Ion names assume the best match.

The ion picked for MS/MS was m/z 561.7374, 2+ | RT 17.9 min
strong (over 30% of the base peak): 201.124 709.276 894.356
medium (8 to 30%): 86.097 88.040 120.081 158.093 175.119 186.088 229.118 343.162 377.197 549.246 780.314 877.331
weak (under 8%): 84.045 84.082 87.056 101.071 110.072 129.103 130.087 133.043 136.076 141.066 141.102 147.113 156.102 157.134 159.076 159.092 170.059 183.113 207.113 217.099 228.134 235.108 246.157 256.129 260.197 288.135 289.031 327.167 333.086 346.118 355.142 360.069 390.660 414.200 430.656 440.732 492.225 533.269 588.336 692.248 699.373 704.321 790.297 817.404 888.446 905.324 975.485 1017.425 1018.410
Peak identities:
a2: 201.124
y6: 709.276
y8: 894.356
y7: 780.314
y5: 549.246
b2: 229.118
L/I immonium: 86.097
a1: 88.040
b3: 343.162
y3: 377.197
y1-NH3: 158.093
internal-NA: 186.088
y1: 175.119
N immonium: 87.056
b4: 414.200
y6++: 355.142
C(cam) immonium: 133.043
y2: 246.157
y4: 492.225
internal-NAC(+57.02): 346.118
y6-NH3: 692.248
internal-IN: 228.134
y7++: 390.660
internal-C(+57.02)GD: 333.086
Best match: DINAC(+57.02)GDMAR [0.99]
Chemical formula: C42H71N15O17S2
From protein: 3-isopropylmalate dehydratase large subunit (leuC, Q7N127)
Taxon: Photorhabdus laumondii
Neutral mass: 1121.460 Da
Residues whose order the peaks leave open: D1-I2
Probable co-eluting peptide: FSAIEQDGQK, charge 2, m/z 561.78; its peaks: y1 147.113, b2 235.108, y6 704.321, y7 817.404, y8 888.446, y9 975.485

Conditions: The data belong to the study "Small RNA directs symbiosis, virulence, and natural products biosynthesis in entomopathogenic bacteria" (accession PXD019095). The material is from Photorhabdus laumondii. Cleaved with trypsin. Which instrument? Q Exactive.